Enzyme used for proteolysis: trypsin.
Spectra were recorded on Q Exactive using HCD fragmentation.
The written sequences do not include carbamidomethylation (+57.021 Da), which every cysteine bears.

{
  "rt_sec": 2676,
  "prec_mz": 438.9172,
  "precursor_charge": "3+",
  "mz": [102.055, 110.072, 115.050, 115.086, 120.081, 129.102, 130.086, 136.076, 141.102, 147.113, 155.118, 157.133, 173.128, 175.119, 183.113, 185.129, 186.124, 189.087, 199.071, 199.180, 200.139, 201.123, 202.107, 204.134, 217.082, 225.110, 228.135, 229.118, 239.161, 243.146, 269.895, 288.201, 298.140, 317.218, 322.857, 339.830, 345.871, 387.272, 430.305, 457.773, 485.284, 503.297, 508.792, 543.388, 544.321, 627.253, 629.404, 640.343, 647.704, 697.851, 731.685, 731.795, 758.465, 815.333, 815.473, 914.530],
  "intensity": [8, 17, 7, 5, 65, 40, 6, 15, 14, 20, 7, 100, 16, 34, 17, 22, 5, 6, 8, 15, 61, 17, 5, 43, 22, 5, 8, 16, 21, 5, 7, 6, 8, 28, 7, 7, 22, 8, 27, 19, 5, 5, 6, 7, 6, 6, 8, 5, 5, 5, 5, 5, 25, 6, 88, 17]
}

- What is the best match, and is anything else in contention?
    ALDTVGEK[GG]VLR: 99%

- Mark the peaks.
  175.119 y1 +R; 288.201 y2 +L; 387.272 y3 +V; 629.404 y4 +K[GG]; 815.473 y6 +GE; 914.530 y7 +V; 457.773 y7++; 185.129 b2 +AL; 157.133 a2; 102.055 imm(E)

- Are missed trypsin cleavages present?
  It has none.

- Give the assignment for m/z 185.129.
  The signal at m/z 185.129 is annotated b2: the first 2 residues (AL), charge 1+.

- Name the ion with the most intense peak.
  That's a2 at m/z 157.133, in other words the first 2 residues (AL), charge 1+, minus CO.

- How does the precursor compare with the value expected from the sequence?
  The mass error is -0.4 ppm, as the calculated m/z is 438.9174.